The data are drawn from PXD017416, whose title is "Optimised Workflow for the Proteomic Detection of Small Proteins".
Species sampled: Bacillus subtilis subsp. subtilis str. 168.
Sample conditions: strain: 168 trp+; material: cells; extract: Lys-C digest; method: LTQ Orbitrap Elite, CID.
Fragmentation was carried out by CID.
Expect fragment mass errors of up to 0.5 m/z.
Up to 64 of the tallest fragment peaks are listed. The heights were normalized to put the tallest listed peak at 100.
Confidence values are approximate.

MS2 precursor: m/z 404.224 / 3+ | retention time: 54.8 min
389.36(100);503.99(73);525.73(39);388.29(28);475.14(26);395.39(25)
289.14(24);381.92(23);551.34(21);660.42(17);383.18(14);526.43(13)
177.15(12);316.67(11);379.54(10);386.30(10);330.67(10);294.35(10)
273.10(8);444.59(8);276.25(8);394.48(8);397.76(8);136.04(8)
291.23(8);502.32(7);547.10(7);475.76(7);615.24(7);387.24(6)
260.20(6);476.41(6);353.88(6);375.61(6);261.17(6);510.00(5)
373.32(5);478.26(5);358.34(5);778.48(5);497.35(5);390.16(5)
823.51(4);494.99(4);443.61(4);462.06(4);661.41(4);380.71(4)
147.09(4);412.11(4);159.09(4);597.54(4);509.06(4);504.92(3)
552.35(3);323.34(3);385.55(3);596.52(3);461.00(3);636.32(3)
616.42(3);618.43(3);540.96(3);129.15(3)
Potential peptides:
1. [+57.0215]-FGREIYVAAK (0.80)
Neutral mass: 1209.650 Da
Annotation:
- imm Y, 136.04
- y(1), 147.09
- a(1), 177.15
- y(5)^2+, 276.25
- y(3), 289.14
- b(5)^2+, 330.67
- y(4), 388.29
- y(8)^2+, 475.14
- b(8)^2+, 497.35
- y(9)^2+, 503.99
- y(5), 551.34
- y(5) 13C, 552.35
- b(5), 660.42
- b(5) 13C, 661.41
- b(6), 823.51